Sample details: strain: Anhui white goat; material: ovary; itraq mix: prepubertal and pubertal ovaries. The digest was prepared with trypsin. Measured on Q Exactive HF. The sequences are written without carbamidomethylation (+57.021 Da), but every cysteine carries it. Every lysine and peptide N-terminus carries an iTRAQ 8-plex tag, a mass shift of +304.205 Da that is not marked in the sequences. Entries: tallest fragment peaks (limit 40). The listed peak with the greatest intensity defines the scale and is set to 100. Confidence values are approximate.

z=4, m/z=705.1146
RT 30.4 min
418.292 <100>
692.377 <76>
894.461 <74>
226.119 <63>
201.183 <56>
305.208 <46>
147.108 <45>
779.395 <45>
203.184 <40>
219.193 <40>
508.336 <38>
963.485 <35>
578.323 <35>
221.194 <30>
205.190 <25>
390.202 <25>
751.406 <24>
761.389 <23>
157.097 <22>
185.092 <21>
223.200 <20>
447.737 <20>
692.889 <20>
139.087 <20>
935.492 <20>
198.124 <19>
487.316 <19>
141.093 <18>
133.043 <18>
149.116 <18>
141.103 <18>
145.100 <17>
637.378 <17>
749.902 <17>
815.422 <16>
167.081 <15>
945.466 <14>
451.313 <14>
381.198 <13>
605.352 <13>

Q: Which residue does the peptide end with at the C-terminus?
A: Lysine, written K.

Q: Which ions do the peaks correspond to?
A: 133.04 -> C(cam) immonium; 157.10 -> SP-CO internal; 167.08 -> SP-H2O internal; 185.09 -> SP internal; 198.12 -> PQ-CO internal; 226.12 -> PQ internal; 305.21 -> tag ion; 390.20 -> y4-H2O 2+; 418.29 -> b1; 447.74 -> y5 2+; 451.31 -> y1; 508.34 -> y2; 578.32 -> b2; 605.35 -> N(deam)GK internal; 637.38 -> y3; 692.38 -> b3; 749.90 -> y8 2+; 751.41 -> a4; 761.39 -> b4-H2O; 779.40 -> b4; 815.42 -> y9 2+; 894.46 -> y5; 945.47 -> b6-H2O; 963.49 -> b6

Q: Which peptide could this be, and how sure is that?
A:
1. LCNSPSPQMN(deam)GKPCEGK: 0.85

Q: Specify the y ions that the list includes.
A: y1, y2, y3, y5, y8 and y9.

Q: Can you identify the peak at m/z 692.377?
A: That peak, m/z 692.377, is b3: the first 3 residues (LCN), charge 1+.

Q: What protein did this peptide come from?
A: Thrombospondin-1 (THBS1, A0A452F1G2), residues 509 to 525.